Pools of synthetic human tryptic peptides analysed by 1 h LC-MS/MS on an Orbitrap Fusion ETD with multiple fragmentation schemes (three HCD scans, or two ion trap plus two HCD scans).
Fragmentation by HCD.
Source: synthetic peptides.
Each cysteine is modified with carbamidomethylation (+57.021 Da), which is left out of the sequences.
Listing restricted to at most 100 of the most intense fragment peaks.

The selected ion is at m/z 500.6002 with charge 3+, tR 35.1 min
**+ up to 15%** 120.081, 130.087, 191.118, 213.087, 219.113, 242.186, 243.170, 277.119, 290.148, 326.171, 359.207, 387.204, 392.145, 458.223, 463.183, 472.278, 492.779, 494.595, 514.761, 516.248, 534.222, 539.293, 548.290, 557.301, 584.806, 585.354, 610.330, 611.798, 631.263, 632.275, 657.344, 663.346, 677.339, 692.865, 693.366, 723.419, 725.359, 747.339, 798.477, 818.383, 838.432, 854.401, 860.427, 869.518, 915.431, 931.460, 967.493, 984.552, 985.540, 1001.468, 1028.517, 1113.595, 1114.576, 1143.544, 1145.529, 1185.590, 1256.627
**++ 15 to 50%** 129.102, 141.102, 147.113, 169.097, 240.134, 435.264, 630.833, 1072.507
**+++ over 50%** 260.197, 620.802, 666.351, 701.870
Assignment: PAAFEDAGRLPDLK - very high
Modifications: none
Elemental formula: C67H106N18O21
Monoisotopic mass: 1498.7780 Da
Bonds covered: 11 of 13
Measured neutral mass: 1498.779 Da
Residues the ladder does not order: G8-R9, P11-D12
Explained peaks: 260.197 [y2]; 620.802 [b12^2]; 666.351 [y12^2]; 701.870 [y13^2]; 169.097 [b2]; 141.102 [a2]; 435.264 [y8^2]; 630.833 [y11^2]; 147.113 [y1]; 240.134 [b3]; 129.102 [y1-H2O]; 514.761 [b10^2]; 242.186 [y2-H2O]; 557.301 [y10^2]; 130.087 [y1-NH3]; 359.207 [a4]; 387.204 [b4]; 516.248 [b5]; 631.263 [b6]; 984.552 [y9]; 492.779 [y9^2]; 472.278 [y4]; 120.081 [imm. F]; 1113.595 [y10]; 191.118 [int. AF-CO]; 213.087 [int. PD]; 869.518 [y8]; 219.113 [int. AF]; 458.223 [b9^2]; 798.477 [y7]; 677.339 [b13^2]; 657.344 [y12-H2O^2]; 463.183 [int. AFED]; 1028.517 [b10]; 326.171 [int. LPD]; 494.595 [p-H2O^3]; 693.366 [y13-NH3^2]; 585.354 [y5]; 692.865 [y13-H2O^2]; 392.145 [int. FED]; 277.119 [int. FE]; 290.148 [int. AAF]; 243.170 [y2-NH3]; 611.798 [b12-H2O^2]; 548.290 [y10-H2O^2]; 915.431 [b9]